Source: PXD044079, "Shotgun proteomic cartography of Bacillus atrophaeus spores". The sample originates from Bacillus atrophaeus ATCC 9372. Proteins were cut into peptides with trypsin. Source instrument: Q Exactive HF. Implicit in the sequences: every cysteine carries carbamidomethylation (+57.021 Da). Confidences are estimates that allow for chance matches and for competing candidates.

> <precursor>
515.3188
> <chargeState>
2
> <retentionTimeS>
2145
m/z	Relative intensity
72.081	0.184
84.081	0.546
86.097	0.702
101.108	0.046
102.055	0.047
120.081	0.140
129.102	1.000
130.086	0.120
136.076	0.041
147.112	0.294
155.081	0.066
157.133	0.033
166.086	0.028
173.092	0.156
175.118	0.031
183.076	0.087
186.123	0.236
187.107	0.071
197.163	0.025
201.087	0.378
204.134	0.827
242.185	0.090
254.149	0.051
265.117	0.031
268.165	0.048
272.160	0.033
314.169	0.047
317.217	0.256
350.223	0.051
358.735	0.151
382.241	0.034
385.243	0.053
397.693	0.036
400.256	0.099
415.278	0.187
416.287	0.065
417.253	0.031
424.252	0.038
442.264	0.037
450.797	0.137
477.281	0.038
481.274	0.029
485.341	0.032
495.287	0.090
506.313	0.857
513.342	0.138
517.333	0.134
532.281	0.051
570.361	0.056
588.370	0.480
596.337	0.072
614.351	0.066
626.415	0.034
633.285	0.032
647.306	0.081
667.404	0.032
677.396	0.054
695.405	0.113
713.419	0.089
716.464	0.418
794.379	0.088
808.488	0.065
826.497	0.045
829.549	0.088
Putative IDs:
1. EAIKATVIGK (0.99)
Mods: none
Chemical formula: C46H84N12O14
Intensity explained: 88%
Backbone bonds with an ion: 9 of 9
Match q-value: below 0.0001
From protein: Fructose-bisphosphate aldolase (BATR1942_16520, A0ABN3ZGP5)
Position in protein: 266-275
Protein's organism: Bacillus atrophaeus
Order not shown by the fragments: none
Identified fragments: 147.112 is y1+, 204.134 is y2+, 317.217 is y3+, 416.287 is y4+, 517.333 is y5+, 588.370 is y6+, 716.464 is y7+, 358.735 is y7++, 829.549 is y8+, 415.278 is y8++, 450.797 is y9++, 201.087 is b2+, 314.169 is b3+, 442.264 is b4+, 614.351 is b6+, 713.419 is b7+, 826.497 is b8+, 129.102 is y1-H2O+, 130.086 is y1-NH3+, 186.123 is y2-H2O+, 187.107 is y2-NH3+, 570.361 is y6-H2O+, 350.223 is y7-NH3++, 183.076 is b2-H2O+, 424.252 is b4-H2O+, 495.287 is b5-H2O+, 596.337 is b6-H2O+, 695.405 is b7-H2O+, 808.488 is b8-H2O+, 102.055 is a1+, 173.092 is a2+, 506.313 is precursor-H2O++, 242.185 is internal-IK, 254.149 is internal-ATV-H2O, 272.160 is internal-ATV, 385.243 is internal-ATVI, 400.256 is internal-KATV, 72.081 is imm. V, 84.081 is imm. K-NH3, 86.097 is imm. L/I, 101.108 is imm. K